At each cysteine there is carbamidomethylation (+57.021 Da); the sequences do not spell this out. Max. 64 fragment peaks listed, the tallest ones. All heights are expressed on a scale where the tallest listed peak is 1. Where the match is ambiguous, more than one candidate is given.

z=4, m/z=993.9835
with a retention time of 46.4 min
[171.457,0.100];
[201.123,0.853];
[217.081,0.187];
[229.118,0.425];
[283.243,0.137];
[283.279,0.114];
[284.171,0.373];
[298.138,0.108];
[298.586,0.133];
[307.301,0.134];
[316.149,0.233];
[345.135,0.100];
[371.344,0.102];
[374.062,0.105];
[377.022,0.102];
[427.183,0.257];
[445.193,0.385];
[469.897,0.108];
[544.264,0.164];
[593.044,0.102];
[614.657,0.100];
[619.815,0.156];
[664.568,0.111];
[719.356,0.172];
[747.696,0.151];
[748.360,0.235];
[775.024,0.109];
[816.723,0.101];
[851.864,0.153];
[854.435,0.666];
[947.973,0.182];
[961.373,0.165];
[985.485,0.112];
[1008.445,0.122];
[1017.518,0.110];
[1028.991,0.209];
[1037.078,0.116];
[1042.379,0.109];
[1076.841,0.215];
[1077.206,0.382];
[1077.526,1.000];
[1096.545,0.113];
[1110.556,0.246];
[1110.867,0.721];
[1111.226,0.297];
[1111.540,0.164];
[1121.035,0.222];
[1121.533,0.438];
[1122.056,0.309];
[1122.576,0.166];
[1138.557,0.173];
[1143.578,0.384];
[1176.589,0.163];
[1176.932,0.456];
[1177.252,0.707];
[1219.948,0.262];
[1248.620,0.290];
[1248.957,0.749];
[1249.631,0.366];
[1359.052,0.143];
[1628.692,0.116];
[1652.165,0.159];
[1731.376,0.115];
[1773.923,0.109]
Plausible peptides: {"DISEVVTPRFLCTGGVSPYADPNTCRGDSGGPLIVHK picked at isotope +1": "90%"}
Mods: only the fixed ones
Intensity explained: 52%
From protein: Complement factor B (CFB, P00751)
Location: 671-707
Protein's organism: Homo sapiens
Neutral mass: 3971.905 Da (M+1 peak)
Residues the ladder does not order: D1-I2, P8-V16, Y19-D21, P22-V35, H36-K37
Peak assignments:
y2	284.171
y16^2	854.435
y19^2	1028.991
y20^2	1077.526
y21^2	1121.035
y21^3	747.696
y30^3	1076.841
y31^3	1110.556
y32^3	1143.578
y33^3	1176.589
y35^3	1248.620
b2	229.118
b3	316.149
b4	445.193
b5	544.264
b3-H2O	298.138
b4-H2O	427.183
a2	201.123
internal-SE	217.081
y21^2+i	1121.533
y33^3+i	1176.932
y35^3+i	1248.957

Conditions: Species of origin: Homo sapiens. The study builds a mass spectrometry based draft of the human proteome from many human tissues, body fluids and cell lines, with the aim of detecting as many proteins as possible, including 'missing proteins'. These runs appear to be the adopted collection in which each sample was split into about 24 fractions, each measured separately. Protein cleavage by trypsin. Fragmentation was carried out by HCD.